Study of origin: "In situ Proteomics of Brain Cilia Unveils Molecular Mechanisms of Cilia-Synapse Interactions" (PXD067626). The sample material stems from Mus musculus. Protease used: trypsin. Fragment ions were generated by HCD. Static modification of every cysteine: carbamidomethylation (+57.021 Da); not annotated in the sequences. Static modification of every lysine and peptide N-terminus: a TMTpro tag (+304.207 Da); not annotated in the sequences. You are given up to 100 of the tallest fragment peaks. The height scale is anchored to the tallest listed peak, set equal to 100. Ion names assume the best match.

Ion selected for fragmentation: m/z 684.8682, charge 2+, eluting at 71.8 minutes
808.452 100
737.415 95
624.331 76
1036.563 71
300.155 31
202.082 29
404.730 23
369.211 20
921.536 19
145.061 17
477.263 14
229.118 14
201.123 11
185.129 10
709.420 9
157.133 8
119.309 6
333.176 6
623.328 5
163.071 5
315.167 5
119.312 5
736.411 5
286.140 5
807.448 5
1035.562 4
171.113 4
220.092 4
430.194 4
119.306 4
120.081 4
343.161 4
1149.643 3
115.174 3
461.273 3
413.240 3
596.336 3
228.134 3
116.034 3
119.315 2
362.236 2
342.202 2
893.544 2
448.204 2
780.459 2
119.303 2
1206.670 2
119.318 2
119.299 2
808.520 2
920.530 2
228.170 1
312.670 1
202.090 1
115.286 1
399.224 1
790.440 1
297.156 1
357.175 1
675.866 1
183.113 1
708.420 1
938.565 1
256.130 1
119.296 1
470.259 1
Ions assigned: [(163.071, "y2 +GS"), (220.092, "y3 +G"), (333.176, "y4 +L"), (448.204, "y5 +D"), (362.236, "b1 +G"), (477.263, "b2 +D"), (624.331, "b3 +F"), (737.415, "b4 +I"), (808.452, "b5 +A"), (921.536, "b6 +L"), (1036.563, "b7 +D"), (1149.643, "b8 +L"), (1206.670, "b9 +G"), (145.061, "y2-H2O"), (202.082, "y3-H2O"), (315.167, "y4-H2O"), (430.194, "y5-H2O"), (790.440, "b5-H2O"), (596.336, "a3"), (709.420, "a4"), (780.459, "a5"), (893.544, "a6"), (675.866, "parent-H2O++"), (157.133, "IA-CO internal"), (171.113, "LG internal"), (185.129, "IA internal"), (201.123, "LD-CO internal"), (228.134, "LGG internal"), (229.118, "LD internal"), (286.140, "DLG internal"), (300.155, "ALD internal"), (342.202, "LDL internal"), (343.161, "DLGG internal"), (399.224, "LDLG internal"), (413.240, "IALD internal"), (120.081, "F immonium")]
Match: GDFIALDLGGS
Reliability: secure, 99%
Modifications: only the fixed ones
Molecular formula: C55[13C]7H98N12[15N]2O20
Theoretical neutral mass: 1367.7257 Da
Precursor mass error: -2.8 ppm
Explained intensity: 84%
Species: Mus musculus
Precursor neutral mass: 1367.722 Da
Stretches of unproven order: G10-S11